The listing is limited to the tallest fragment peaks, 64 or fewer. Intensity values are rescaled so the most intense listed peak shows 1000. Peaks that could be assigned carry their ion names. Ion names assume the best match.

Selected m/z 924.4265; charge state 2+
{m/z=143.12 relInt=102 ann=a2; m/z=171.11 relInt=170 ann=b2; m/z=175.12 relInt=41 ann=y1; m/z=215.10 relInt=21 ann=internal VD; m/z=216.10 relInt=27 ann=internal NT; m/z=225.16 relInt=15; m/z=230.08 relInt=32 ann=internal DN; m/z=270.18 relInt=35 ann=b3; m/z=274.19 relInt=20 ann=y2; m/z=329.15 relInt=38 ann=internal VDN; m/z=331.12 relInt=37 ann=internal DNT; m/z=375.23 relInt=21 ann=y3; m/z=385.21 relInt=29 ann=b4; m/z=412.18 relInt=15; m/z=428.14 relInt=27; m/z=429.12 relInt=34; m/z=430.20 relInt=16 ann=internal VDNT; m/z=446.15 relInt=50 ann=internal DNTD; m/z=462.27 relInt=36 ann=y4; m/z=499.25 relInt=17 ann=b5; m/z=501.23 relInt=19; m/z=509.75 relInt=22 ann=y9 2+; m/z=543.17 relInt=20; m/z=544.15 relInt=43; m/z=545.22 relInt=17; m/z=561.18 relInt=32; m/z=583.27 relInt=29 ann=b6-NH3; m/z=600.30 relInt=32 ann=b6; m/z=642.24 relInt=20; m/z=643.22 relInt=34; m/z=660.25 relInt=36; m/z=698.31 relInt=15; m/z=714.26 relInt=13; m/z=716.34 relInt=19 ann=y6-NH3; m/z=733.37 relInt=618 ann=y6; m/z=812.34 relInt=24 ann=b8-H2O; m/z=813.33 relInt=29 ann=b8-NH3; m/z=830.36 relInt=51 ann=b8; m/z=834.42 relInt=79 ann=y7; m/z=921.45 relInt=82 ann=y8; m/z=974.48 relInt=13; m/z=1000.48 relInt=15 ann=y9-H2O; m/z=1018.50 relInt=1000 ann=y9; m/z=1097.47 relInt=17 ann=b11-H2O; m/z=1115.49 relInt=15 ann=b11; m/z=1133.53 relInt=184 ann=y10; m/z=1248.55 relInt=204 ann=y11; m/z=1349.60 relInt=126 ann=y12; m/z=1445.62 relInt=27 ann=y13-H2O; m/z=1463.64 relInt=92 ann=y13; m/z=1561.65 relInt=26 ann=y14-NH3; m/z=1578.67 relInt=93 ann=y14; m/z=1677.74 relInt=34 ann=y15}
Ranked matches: {"AVVDNTDDPSTPC(+71.04)STVR": "likely, 75%"}
Precursor neutral mass: 1846.838 Da

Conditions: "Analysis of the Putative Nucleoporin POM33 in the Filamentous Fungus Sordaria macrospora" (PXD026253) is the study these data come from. Organism: Sordaria macrospora. Experimental condition: material: mycelium; medium: biomalt maize medium (BMM), liquid; time: 3 days growth; extract: anti-TagRFP-T pulldown, in-gel tryptic digest. For digestion, trypsin was used. Tandem mass spectra were obtained on Q Exactive HF. Charge deconvolution was applied to those fragments whose charge was readable.